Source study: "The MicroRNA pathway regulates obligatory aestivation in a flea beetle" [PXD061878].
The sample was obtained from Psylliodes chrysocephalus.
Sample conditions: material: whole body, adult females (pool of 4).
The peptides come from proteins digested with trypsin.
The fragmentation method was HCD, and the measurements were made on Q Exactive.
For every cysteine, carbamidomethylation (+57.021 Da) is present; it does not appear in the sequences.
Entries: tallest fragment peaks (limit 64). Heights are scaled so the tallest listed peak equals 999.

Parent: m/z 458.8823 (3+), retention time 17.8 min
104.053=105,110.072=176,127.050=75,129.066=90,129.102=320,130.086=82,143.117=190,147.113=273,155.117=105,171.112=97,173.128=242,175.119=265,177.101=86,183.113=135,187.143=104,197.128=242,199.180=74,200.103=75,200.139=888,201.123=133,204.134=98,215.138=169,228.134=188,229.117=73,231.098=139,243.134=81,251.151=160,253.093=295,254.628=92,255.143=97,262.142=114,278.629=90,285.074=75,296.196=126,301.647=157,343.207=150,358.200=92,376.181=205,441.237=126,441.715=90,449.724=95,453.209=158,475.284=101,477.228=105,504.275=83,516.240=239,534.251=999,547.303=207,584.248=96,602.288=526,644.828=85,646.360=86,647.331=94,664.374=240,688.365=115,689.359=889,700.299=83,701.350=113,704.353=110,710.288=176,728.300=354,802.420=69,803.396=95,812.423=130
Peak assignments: 147.11 [y1] | 262.14 [y2] | 376.18 [y3] | 477.23 [y4] | 534.25 [y5] | 647.33 [y6] | 704.35 [y7] | 251.15 [b2] | 453.21 [b4] | 584.25 [b5] | 728.30 [b7] | 129.10 [y1-H2O] | 130.09 [y1-NH3] | 516.24 [y5-H2O] | 710.29 [b7-H2O] | 228.13 [internal GLG] | 104.05 [immonium M] | 110.07 [immonium H]
Match: LHDSMSGLGTNDK
Probability: 99%
Modified residues: none
Elemental formula: C55H91N17O22S
Calculated monoisotopic mass: 1373.6245 Da
Precursor mass error: +0.4 ppm
Intensity explained: 34%
Bonds covered: 10 of 12
Protein: Annexin (PSYICH_LOCUS8750, A0A9P0GAD9)
Protein positions: 261-273
Taxon: Psylliodes chrysocephalus
Observed mass: 1373.625 Da